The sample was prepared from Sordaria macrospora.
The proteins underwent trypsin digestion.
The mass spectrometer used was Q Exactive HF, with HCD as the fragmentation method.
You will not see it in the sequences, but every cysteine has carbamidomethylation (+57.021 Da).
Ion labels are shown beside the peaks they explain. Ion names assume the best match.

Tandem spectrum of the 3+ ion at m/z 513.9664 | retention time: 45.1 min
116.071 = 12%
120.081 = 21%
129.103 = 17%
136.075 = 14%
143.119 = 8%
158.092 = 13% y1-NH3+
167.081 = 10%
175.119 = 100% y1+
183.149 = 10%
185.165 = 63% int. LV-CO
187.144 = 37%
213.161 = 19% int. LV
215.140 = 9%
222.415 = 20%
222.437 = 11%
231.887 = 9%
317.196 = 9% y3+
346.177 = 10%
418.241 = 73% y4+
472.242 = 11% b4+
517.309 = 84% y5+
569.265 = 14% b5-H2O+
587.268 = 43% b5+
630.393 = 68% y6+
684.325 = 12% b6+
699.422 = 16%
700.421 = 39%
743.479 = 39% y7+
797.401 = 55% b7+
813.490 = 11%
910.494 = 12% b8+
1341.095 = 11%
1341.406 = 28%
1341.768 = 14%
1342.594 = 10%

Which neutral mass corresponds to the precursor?
The expression (m/z − 1.00728) × 3 evaluates to 1538.877 Da.

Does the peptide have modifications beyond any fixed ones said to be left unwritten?
No, none.

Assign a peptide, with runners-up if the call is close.
KVEDDPILLVTAAR 0.99

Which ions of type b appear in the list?
b4, b5, b6, b7 and b8.

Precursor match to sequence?
m/z (calc) = 513.9629; error = +6.9 ppm.

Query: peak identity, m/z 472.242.
m/z 472.242 is due to b4+, that is, the first 4 residues (KVED), charge 1+.

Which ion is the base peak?
m/z 175.119 is y1+: the last residue (R), charge 1+.